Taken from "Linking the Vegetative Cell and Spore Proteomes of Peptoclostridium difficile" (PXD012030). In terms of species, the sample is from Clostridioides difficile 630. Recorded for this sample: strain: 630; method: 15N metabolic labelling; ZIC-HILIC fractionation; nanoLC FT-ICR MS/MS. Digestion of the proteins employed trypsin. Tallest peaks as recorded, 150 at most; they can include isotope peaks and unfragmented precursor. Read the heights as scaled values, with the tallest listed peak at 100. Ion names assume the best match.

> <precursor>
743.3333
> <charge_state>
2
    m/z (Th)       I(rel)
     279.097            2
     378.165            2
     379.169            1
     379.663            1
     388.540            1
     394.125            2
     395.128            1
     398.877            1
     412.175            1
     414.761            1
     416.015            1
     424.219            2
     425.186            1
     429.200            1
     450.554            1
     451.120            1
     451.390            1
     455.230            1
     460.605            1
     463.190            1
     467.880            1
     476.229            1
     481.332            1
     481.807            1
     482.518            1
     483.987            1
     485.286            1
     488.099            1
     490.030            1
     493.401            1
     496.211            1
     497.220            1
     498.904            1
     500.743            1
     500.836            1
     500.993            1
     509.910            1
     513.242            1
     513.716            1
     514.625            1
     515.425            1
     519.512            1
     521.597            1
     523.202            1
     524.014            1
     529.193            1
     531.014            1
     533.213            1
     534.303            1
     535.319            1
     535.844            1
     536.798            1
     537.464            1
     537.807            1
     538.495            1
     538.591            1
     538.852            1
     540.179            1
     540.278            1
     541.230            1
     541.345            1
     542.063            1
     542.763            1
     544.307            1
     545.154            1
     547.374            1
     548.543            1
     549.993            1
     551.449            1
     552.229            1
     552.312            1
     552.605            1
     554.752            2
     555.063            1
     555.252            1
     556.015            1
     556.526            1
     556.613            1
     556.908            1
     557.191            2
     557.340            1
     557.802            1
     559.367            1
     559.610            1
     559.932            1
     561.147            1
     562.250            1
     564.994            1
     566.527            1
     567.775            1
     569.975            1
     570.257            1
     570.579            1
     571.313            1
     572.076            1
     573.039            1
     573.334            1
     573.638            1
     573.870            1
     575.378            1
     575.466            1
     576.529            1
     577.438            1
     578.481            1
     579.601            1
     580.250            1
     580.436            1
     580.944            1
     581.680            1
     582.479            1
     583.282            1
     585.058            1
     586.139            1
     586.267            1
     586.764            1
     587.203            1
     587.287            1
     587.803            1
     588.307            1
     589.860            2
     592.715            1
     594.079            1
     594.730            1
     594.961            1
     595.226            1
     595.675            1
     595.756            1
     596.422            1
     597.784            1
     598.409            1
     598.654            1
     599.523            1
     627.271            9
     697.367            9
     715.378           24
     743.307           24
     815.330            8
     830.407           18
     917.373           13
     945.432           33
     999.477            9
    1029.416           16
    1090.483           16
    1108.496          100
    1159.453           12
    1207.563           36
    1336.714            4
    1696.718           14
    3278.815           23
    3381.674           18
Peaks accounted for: [(424.219, "y3"), (552.312, "y4"), (715.378, "y5"), (830.407, "y6"), (945.432, "y7"), (1108.496, "y8"), (554.752, "y8 2+"), (1207.563, "y9"), (279.097, "b2"), (378.165, "b3"), (541.230, "b4"), (534.303, "y4-H2O"), (1090.483, "y8-H2O"), (394.125, "int. YDD"), (455.230, "int. YKY"), (557.191, "int. YDDY"), (570.257, "int. DYKY"), (379.169, "b3 13C"), (395.128, "int. YDD 13C"), (555.252, "y8 2+ 13C")]
Ranking: {"DYVYDDYKYNK": "99%"}
Modified residues: none
Error: +4.1 ppm
Bond coverage: 7 of 10
Precursor neutral mass: 1484.652 Da